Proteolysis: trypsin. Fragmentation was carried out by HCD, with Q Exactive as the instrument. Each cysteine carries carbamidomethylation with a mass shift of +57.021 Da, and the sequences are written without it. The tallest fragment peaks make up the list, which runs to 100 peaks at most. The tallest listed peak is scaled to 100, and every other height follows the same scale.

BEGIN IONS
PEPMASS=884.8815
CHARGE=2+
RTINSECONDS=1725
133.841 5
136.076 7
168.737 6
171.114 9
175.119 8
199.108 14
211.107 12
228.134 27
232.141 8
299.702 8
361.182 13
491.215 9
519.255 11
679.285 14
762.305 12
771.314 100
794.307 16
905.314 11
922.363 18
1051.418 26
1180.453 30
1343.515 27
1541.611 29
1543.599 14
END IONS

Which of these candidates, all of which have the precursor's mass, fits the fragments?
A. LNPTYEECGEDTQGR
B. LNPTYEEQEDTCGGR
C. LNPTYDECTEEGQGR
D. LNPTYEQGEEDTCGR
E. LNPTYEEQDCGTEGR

Which one? E, LNPTYEEQDCGTEGR.

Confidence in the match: confident
Annotation: 136.076: Imm-Y; 171.114: internal PT-CO; 175.119: y1; 199.108: internal PT; 211.107: b2-NH3; 228.134: b2; 232.141: y2; 361.182: y3; 491.215: internal PTYE; 519.255: y5; 679.285: y6; 762.305: y13-H2O++; 771.314: y13++; 794.307: y7; 922.363: y8; 1051.418: y9; 1180.453: y10; 1343.515: y11; 1541.611: y13